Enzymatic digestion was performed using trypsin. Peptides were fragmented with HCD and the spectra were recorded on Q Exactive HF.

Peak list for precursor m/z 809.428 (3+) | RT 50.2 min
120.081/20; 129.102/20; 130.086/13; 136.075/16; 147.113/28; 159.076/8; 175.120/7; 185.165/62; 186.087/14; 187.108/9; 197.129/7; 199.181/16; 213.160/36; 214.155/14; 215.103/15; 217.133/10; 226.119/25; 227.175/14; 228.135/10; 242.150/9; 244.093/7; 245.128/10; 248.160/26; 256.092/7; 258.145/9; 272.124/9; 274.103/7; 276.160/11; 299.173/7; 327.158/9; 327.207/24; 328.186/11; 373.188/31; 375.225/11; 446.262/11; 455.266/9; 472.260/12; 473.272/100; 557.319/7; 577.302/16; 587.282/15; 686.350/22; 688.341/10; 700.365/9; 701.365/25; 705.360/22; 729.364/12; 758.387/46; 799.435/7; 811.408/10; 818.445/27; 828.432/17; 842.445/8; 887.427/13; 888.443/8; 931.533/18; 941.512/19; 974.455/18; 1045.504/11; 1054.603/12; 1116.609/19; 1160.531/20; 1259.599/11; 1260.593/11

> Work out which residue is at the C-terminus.
K, lysine.

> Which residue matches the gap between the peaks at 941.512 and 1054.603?
The separation is 113.091, consistent with leucine or isoleucine (L/I) at residue mass 113.084.

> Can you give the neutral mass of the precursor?
(m/z − 1.00728) × 3 = 2425.262 Da.

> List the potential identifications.
VLNMVDGVLLLVDASEGPMPQTK - very high

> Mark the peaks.
129.102 [y1-18], 130.086 [y1-17], 147.113 [y1], 159.076 [int AS], 185.165 [a2], 187.108 [int VD-28], 199.181 [int LL-28], 213.160 [b2], 215.103 [int VD], 226.119 [int PQ], 227.175 [int LL], 228.135 [y4-18(2+)], 248.160 [y2], 256.092 [int DAS-18], 272.124 [int VDG], 274.103 [int DAS], 327.207 [b3], 328.186 [int LVD], 455.266 [y4-18], 473.272 [y4], 557.319 [b5], 587.282 [y5-17], 701.365 [y6], 729.364 [b7], 758.387 [y7], 811.408 [b8-17], 828.432 [b8], 887.427 [y8], 941.512 [b9], 974.455 [y9], 1045.504 [y10], 1054.603 [b10], 1160.531 [y11], 1259.599 [y12], 1260.593 [y12+i]

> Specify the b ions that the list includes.
b2, b3, b5, b7, b8, b9 and b10.

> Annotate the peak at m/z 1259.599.
m/z 1259.599, ion y12, the last 12 residues (VDASEGPMPQTK), charge 1+.

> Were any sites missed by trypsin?
The peptide contains none.